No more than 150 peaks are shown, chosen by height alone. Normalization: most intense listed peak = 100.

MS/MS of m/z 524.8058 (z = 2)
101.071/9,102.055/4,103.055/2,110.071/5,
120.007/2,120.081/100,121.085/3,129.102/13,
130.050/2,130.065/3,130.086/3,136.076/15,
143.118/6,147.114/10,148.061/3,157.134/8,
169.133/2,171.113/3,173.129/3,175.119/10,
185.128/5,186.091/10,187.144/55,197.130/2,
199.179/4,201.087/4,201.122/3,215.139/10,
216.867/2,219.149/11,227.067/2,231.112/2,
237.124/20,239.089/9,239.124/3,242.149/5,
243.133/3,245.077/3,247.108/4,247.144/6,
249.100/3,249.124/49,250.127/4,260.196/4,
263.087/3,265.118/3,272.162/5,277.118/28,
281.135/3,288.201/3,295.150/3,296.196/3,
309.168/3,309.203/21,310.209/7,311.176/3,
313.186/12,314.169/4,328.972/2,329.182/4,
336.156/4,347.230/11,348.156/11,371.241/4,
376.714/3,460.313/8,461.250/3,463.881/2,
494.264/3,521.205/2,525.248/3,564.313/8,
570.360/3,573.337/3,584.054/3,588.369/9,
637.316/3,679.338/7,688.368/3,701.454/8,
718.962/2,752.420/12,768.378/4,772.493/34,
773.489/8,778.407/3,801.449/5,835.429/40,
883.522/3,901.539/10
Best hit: FEALQLSLK, confident
Modifications: none
Elemental formula: C49H81N11O14
Calculated monoisotopic mass: 1047.5964 Da
Precursor error: +0.6 ppm
Bonds covered: 8 of 8
Neutral mass: 1047.597 Da
Annotated peaks: [(101.071, "immonium Q"), (102.055, "immonium E"), (120.081, "immonium F"), (121.085, "immonium F isotope"), (129.102, "y1-H2O"), (130.086, "y1-NH3"), (147.114, "y1"), (249.124, "a2"), (250.127, "a2 isotope"), (260.196, "y2"), (277.118, "b2"), (313.186, "int ALQ"), (314.169, "int EAL"), (329.182, "int QLS"), (347.230, "y3"), (348.156, "b3"), (460.313, "y4"), (570.360, "y5-H2O"), (588.369, "y5"), (701.454, "y6"), (772.493, "y7"), (883.522, "y8-H2O"), (901.539, "y8")]

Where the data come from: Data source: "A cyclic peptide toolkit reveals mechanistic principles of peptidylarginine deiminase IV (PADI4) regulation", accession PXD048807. The biological source of the sample is Mus musculus. The digestion used trypsin. Note that the data were acquired on Q Exactive with HCD fragmentation.